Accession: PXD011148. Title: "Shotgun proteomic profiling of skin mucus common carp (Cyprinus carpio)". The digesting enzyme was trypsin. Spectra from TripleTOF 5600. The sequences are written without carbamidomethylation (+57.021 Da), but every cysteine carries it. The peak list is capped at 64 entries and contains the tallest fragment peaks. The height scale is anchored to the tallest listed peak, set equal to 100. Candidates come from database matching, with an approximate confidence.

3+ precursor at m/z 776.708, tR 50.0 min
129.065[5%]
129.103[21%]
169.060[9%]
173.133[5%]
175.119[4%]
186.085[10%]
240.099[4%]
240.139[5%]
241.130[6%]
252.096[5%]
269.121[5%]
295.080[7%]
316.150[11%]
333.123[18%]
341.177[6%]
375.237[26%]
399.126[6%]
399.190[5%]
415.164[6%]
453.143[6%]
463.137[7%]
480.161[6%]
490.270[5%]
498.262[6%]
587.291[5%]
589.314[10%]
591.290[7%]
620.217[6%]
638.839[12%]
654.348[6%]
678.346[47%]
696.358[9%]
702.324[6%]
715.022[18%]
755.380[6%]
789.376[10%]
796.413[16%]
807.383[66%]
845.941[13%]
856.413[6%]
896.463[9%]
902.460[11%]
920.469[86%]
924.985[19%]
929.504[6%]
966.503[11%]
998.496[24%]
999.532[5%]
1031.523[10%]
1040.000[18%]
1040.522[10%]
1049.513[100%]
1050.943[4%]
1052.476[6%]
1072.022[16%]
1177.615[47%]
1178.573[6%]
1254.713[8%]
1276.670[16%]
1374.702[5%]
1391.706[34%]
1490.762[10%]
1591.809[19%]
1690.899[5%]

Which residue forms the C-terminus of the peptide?
R, that is, arginine.

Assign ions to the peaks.
1049.513	y9
920.469	y8
807.383	y7
678.346	y6
1177.615	y10
1391.706	y12
375.237	y3
998.496	y18²⁺
1591.809	y14
924.985	y17²⁺
333.123	b3
796.413	y14²⁺
1072.022	y19²⁺
1276.670	y11
845.941	y15²⁺
638.839	y11²⁺
902.460	y8-H2O
966.503	y18-CH4SO²⁺
316.150	TVD internal
589.314	y10²⁺
1490.762	y13
186.085	b2
789.376	y7-H2O
169.060	b2-NH3
896.463	y16²⁺
696.358	y12²⁺
295.080	M(ox)M(ox) internal
463.137	b4-NH3
755.380	p-CH4SO³⁺
480.161	b4
620.217	b6-H2O
1690.899	y15
490.270	y4
1374.702	y12-NH3
175.119	y1

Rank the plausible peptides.
- GQM(ox)M(ox)GTVTVDVKEIESTDLSR (confidence 0.99)

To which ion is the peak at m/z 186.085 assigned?
At m/z 186.085: b2, corresponding to the first 2 residues (GQ), charge 1+.

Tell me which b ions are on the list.
b2, b3 and b4.

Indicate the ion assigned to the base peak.
m/z: 1049.513 | Ion: y9 | Description: the last 9 residues (EIESTDLSR), charge 1+

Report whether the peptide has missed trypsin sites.
The enzyme failed to cut after K12, giving a count of 1.